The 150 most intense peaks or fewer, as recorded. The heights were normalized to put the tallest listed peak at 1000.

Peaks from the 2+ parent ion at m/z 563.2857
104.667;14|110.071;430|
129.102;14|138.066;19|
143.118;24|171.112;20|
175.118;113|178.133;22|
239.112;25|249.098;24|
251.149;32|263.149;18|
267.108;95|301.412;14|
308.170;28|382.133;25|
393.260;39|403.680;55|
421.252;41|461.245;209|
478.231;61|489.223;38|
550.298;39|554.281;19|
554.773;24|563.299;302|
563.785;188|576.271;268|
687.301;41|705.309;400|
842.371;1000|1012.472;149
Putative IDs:
- LGIHEDATNR | 99%
Theoretical neutral mass: 1124.5574 Da
Intensity explained: 82%
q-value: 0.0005
Measured neutral mass: 1124.557 Da
Residues whose order the peaks leave open: A7-N9
Ions assigned: 110.071 -> immonium H | 143.118 -> a2+ | 171.112 -> b2+ | 175.118 -> y1+ | 239.112 -> internal-HE-CO | 249.098 -> internal-HE-H2O | 251.149 -> internal-IH | 267.108 -> internal-HE | 308.170 -> internal-GIH | 382.133 -> internal-HED | 393.260 -> a4+ | 421.252 -> b4+ | 461.245 -> y4+ | 478.231 -> y8++ | 550.298 -> b5+ | 554.281 -> precursor-H2O++ | 554.773 -> precursor-NH3++ | 576.271 -> y5+ | 687.301 -> y6-H2O+ | 705.309 -> y6+ | 842.371 -> y7+ | 1012.472 -> y9+

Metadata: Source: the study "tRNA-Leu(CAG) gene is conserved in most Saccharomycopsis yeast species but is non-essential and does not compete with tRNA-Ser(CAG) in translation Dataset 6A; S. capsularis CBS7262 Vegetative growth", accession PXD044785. The sample was sourced from Saccharomycopsis capsularis. Conditions of this sample: strain: CBS7262; material: cells; time: vegetative growth, 3 days; medium: YPD agar. Digestion of the proteins employed trypsin. The experiment used Q Exactive as its mass spectrometer. Fragment m/z values are singly charged equivalents where a charge could be assigned, and as recorded otherwise.